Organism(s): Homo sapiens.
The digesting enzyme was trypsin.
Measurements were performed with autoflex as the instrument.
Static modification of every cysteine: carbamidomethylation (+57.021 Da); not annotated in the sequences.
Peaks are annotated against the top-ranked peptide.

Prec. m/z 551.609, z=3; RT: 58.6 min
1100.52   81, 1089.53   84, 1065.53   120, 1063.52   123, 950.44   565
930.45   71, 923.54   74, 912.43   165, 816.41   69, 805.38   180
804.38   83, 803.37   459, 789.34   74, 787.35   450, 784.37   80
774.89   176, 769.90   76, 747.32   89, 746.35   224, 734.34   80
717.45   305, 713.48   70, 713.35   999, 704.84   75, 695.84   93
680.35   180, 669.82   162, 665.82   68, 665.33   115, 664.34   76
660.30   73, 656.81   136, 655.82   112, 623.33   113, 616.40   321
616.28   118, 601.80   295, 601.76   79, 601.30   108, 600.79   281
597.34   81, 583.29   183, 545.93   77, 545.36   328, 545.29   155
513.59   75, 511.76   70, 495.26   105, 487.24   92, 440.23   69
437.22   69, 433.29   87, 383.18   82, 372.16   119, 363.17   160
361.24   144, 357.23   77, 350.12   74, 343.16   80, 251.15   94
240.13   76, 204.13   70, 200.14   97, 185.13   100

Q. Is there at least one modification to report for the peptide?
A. No, there is none to report.

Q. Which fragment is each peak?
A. 583.29 is y4; 746.35 is y5 +Y; 803.37 is y6 +G; 950.44 is y7 +F; 1063.52 is y8 +L; 600.79 is y9^2 +H; 713.35 is y11^2 +PQ; 769.90 is y12^2 +L; 655.82 is y10-H2O^2; 704.84 is y11-NH3^2; 200.14 is a2; 545.93 is parent-NH3^3; 623.33 is int. PQHLF; 680.35 is int. PQHLFG

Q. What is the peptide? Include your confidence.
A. {"NLPQHLFGYSWYK": "near certain, 99%"}